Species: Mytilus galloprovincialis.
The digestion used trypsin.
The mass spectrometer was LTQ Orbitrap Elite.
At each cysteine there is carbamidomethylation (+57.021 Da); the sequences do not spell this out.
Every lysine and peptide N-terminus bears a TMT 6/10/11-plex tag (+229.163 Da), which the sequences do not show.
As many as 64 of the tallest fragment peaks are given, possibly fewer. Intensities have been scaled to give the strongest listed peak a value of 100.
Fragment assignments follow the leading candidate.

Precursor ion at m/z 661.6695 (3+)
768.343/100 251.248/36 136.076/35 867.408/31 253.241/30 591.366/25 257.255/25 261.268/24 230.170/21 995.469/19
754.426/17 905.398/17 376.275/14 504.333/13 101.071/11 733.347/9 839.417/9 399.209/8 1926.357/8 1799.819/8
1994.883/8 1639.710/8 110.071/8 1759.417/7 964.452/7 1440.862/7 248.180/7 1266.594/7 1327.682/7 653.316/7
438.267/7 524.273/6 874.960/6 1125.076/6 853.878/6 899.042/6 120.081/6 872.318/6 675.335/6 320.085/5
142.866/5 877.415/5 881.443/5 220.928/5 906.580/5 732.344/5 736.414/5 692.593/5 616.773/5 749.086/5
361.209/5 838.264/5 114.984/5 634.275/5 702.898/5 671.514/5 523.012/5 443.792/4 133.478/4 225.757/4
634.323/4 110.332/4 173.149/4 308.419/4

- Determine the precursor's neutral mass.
  With 1.00728 as the proton mass, (m/z − 1.00728) × 3 = 1981.987 Da.

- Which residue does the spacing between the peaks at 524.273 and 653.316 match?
  Gap 129.043: glutamate (E), residue mass 129.043.

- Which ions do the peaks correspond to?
  101.071 imm(Q)
136.076 imm(Y)
230.170 cleaved tag
361.209 b1
376.275 y1
504.333 y2
524.273 b2
591.366 y3
653.316 b3
736.414 y4-H2O
754.426 y4
768.343 b4
839.417 a5
867.408 b5
995.469 b6

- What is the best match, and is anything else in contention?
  {"MYEDVQAYYSQK": 0.99}

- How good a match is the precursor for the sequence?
  theoretical_mz=661.6693; error=+0.3 ppm.

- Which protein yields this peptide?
  Complex III subunit 9 (MGAL_10B019433, A0A8B6E2D1), residues 49 to 60 (shared; other genes: 1).